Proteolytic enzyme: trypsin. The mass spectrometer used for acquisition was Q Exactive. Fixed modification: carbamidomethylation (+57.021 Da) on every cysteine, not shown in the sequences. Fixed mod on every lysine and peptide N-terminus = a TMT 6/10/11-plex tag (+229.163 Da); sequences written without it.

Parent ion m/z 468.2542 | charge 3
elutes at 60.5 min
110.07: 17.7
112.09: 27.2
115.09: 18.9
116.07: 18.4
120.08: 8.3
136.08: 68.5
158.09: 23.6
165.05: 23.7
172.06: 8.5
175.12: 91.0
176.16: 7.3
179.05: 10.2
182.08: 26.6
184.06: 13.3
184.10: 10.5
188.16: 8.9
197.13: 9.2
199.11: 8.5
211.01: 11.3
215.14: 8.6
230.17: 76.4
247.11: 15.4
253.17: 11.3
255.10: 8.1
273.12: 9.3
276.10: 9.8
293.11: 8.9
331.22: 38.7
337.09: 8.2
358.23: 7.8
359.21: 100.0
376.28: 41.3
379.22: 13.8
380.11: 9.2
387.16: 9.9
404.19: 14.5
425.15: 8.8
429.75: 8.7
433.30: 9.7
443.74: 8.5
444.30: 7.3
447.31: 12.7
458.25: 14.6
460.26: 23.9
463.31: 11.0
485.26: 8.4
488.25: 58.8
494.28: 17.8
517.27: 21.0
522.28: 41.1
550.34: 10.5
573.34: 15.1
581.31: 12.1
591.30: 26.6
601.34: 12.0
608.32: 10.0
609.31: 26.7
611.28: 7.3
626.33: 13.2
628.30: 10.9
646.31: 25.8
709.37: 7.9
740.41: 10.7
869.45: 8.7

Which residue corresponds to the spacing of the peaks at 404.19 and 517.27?
The separation is 113.08, consistent with leucine or isoleucine (L/I) at residue mass 113.08.

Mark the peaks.
175.12 is y1 +R, 404.19 is y3 +ND, 517.27 is y4 +L, 646.31 is y5 +E, 458.25 is y7++ +LR, 359.21 is b1 +E, 488.25 is b2 +E, 601.34 is b3 +L, 379.22 is b4++ +R, 443.74 is b5++ +E, 158.09 is y1-NH3, 273.12 is y2-NH3, 387.16 is y3-NH3, 628.30 is y5-H2O, 740.41 is b4-NH3, 869.45 is b5-NH3, 331.22 is a1, 460.26 is a2, 573.34 is a3, 112.09 is immonium R-NH3, 230.17 is intact tag

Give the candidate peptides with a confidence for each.
EELRELNDR (0.99)

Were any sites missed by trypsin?
1 in total, after R4.